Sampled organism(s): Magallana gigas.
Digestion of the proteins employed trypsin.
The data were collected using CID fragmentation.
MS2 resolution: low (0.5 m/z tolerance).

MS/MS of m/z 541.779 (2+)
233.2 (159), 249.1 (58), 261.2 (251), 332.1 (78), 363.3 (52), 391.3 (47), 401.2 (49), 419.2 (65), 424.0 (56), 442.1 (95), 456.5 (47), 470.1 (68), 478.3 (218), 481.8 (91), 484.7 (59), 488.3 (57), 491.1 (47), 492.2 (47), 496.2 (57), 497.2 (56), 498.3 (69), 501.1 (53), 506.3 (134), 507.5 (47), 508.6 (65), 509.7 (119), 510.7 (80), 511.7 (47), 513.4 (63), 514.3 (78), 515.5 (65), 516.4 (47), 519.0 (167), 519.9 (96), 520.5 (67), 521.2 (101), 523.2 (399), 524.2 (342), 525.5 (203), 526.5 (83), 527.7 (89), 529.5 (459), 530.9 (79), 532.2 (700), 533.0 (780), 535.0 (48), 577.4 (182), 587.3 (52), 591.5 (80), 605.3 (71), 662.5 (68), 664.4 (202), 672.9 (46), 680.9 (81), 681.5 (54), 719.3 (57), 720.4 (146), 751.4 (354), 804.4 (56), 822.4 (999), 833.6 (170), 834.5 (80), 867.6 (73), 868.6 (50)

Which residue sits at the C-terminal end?
It is arginine (R).

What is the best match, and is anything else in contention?
LFASSVDTSR
Assignment confidence: 0.99

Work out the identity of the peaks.
y3 at 363.3 | y4 at 478.3 | y5 at 577.4 | y6 at 664.4 | y7 at 751.4 | y8 at 822.4 | b2 at 261.2 | b5 at 506.3 | b6 at 605.3 | b7 at 720.4 | b4-18 at 401.2 | b5-18 at 488.3 | b6-18 at 587.3 | a2 at 233.2 | a4 at 391.3 | parent-18^2+ at 533.0

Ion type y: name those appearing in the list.
y3, y4, y5, y6, y7 and y8.